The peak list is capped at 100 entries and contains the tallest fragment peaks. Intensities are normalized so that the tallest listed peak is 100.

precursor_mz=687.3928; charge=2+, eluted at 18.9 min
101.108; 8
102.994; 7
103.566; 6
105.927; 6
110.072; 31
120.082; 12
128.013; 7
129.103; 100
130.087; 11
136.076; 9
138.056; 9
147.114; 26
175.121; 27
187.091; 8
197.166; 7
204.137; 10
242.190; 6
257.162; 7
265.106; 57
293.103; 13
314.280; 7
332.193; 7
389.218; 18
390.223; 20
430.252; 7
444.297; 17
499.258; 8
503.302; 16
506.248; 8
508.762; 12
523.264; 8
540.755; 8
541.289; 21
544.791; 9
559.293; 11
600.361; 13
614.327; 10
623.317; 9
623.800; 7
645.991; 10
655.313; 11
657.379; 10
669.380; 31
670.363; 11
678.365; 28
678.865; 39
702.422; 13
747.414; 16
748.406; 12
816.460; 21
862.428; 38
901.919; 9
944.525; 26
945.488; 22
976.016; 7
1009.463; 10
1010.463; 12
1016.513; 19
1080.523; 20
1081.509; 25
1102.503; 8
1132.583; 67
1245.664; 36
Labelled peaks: 175.121: y1+ +R, 702.422: y6+, 816.460: y7+ +N, 944.525: y8+ +Q, 1132.583: y10+ +GM, 1245.664: y11+ +L, 242.190: b2+ +KL, 430.252: b4+ +GM, 257.162: y2-NH3+, 614.327: y11-H2O++, 541.289: b5-NH3+, 101.108: a1+, 678.865: p-NH3++
Match: KLGMQNSVELVR
Confidence: 90%
Alternatives: none in contention
PTMs: none | Chemical formula: C58H104N18O18S | Share of listed intensity explained: 26% | Backbone bonds with an ion: 6 of 11 | Protein: DNA-binding response regulator (C3Y92_13405, A0A4P6HNE7) | Position in protein: 198-209 | Precursor neutral mass: 1372.771 Da | Order taken from the database: G3-M4, S7-V11

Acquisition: Conditions of this sample: material: cells; genotype: wild type; treatment: electron donor: ethanol; dose: 20 mM; medium: sulfate basal medium with cobalt and vitamin B12; time: mid-exponential phase. Digestion enzyme: trypsin. Run on Orbitrap Exploris 480, fragmented with HCD.